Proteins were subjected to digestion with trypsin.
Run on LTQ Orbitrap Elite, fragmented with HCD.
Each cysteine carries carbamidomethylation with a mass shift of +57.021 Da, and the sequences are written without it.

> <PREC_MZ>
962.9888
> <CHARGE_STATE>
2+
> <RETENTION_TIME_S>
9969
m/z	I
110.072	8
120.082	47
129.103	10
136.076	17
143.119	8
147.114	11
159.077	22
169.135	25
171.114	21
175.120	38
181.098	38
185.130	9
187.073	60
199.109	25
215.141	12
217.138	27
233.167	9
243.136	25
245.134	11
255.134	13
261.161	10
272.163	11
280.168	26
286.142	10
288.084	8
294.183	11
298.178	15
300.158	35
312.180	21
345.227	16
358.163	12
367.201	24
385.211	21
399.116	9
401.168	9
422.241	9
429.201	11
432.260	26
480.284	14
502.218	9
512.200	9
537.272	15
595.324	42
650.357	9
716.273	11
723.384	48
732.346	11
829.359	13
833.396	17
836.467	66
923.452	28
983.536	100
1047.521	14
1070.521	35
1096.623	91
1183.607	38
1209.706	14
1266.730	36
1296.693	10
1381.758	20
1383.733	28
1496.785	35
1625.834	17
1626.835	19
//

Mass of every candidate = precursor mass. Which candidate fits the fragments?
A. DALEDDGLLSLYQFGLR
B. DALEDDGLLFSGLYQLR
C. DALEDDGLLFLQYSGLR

Choice C, DALEDDGLLFLQYSGLR.

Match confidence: 99%
Explained peaks:
* 175.120 = y1+
* 345.227 = y3+
* 432.260 = y4+
* 595.324 = y5+
* 723.384 = y6+
* 836.467 = y7+
* 983.536 = y8+
* 1096.623 = y9+
* 1209.706 = y10+
* 1266.730 = y11+
* 1381.758 = y12+
* 1496.785 = y13+
* 1625.834 = y14+
* 187.073 = b2+
* 300.158 = b3+
* 429.201 = b4+
* 716.273 = b7+
* 829.359 = b8+
* 159.077 = a2+
* 272.163 = a3+
* 143.119 = internal GL-CO
* 171.114 = internal GL
* 185.130 = internal AL
* 215.141 = internal LE-CO
* 233.167 = internal LF-CO
* 243.136 = internal LE
* 261.161 = internal LF
* 286.142 = internal DGL
* 288.084 = internal DDG
* 358.163 = internal LED
* 401.168 = internal DDGL
* 120.082 = immonium F
* 136.076 = immonium Y
* 1626.835 = y14+ 13C